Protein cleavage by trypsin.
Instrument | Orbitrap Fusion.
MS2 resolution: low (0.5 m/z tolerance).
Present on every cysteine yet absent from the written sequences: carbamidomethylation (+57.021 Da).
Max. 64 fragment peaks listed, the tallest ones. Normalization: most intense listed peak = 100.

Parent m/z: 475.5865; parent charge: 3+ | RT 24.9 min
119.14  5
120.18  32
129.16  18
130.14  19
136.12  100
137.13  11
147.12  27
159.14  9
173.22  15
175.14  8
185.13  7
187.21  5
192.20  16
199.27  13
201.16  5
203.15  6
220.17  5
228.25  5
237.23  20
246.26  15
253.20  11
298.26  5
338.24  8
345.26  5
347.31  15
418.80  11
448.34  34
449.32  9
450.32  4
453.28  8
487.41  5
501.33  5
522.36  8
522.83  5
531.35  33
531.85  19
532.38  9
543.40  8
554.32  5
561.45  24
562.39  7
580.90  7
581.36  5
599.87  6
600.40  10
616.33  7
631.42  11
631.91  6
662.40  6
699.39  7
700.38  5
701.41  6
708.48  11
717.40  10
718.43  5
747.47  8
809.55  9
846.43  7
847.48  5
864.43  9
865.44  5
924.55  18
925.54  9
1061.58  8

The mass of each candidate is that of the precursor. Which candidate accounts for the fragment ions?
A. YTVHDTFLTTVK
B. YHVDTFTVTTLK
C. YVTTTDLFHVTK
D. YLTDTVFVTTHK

(A)
Number of matched b and y ions: 16 for A, 10 for B, 6 for C and 2 for D.

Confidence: 0.99
Fragment matches: 120.18 imm(F); 129.16 y_1-H2O; 130.14 y_1-NH3; 136.12 imm(Y); 147.12 y_1; 228.25 y_2-H2O; 237.23 a_2; 246.26 y_2; 347.31 y_3; 448.34 y_4; 449.32 y_4 iso1; 501.33 b_4; 522.36 y_9-H2O^2; 531.35 y_9^2; 543.40 y_5-H2O; 561.45 y_5; 562.39 y_5 iso1; 580.90 y_10^2; 616.33 b_5; 631.42 y_11^2; 699.39 b_6-H2O; 708.48 y_6; 717.40 b_6; 718.43 b_6 iso1; 809.55 y_7; 846.43 b_7-H2O; 864.43 b_7; 865.44 b_7 iso1; 924.55 y_8; 925.54 y_8 iso1; 1061.58 y_9